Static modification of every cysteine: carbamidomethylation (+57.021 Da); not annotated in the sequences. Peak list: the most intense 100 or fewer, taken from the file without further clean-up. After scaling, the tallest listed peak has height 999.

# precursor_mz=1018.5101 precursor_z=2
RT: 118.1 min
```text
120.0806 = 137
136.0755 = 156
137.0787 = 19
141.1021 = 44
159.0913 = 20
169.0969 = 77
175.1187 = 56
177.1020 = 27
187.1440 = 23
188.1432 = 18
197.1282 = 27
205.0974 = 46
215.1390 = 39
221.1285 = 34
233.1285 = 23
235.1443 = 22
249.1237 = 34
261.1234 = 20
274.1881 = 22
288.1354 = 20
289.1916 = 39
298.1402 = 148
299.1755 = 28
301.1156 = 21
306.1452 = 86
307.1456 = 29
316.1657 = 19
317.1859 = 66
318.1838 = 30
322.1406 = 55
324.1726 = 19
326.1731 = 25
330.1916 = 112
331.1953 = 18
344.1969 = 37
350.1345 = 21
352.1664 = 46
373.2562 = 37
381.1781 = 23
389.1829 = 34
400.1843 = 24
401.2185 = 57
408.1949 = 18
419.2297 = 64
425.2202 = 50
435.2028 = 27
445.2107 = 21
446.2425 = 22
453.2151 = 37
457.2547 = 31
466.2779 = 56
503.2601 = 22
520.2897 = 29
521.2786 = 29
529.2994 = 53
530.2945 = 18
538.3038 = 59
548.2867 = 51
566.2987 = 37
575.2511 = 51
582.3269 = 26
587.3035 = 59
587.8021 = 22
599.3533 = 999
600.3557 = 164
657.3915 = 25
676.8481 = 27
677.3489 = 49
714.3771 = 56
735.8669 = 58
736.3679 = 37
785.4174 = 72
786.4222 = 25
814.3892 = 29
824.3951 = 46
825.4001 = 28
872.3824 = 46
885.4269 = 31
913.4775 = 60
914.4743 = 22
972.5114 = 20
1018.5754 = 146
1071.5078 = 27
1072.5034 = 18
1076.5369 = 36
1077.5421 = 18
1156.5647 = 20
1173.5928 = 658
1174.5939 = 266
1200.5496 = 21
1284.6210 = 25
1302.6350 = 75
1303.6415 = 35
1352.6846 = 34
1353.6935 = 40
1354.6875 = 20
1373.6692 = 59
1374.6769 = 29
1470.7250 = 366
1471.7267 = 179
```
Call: LTFGFPAEPYQADPEVVR - 99%
Monoisotopic mass: 2035.0051 Da
Precursor mass error: +0.3 ppm
Matched intensity: 77%
Bond coverage: 14 of 17
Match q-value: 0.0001
Labelled peaks: 120.08 [imm. F], 136.08 [imm. Y], 137.08 [imm. Y+i], 141.10 [int. PA-28], 169.10 [int. PA], 175.12 [y1], 177.10 [int. FG-28], 187.14 [a2], 197.13 [b2-18], 205.10 [int. FG], 215.14 [b2], 221.13 [int. TF-28], 233.13 [int. PY-28], 249.12 [int. TF], 261.12 [int. PY], 274.19 [y2], 288.14 [int. TFG-18], 298.14 [int. PAE], 306.15 [int. TFG], 307.15 [int. TFG+i], 316.17 [int. FPA], 326.17 [int. PEV], 344.20 [b3-18], 352.17 [int. FGF], 373.26 [y3], 389.18 [int. PYQ], 401.22 [b4-18], 419.23 [b4], 445.21 [int. FPAE], 453.22 [int. TFGF], 538.30 [a5], 548.29 [b5-18], 566.30 [b5], 575.25 [int. PYQAD], 582.33 [y5-17], 587.30 [y10^2], 587.80 [y10^2+i], 599.35 [y5], 600.36 [y5+i], 714.38 [y6], 735.87 [y13^2], 736.37 [y13^2+i], 785.42 [y7], 786.42 [y7+i], 913.48 [y8], 914.47 [y8+i], 1076.54 [y9], 1077.54 [y9+i], 1156.56 [y10-17], 1173.59 [y10], 1174.59 [y10+i], 1284.62 [y11-18], 1302.64 [y11], 1303.64 [y11+i], 1373.67 [y12], 1374.68 [y12+i], 1470.73 [y13], 1471.73 [y13+i]

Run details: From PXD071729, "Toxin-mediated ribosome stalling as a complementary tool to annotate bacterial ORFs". Taxon: Mycobacterium tuberculosis H37Rv. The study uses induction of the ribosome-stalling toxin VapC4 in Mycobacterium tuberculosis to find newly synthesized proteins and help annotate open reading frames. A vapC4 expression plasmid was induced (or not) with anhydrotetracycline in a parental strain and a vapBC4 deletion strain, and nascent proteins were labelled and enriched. Protein cleavage by trypsin. Instrument used: Orbitrap Eclipse.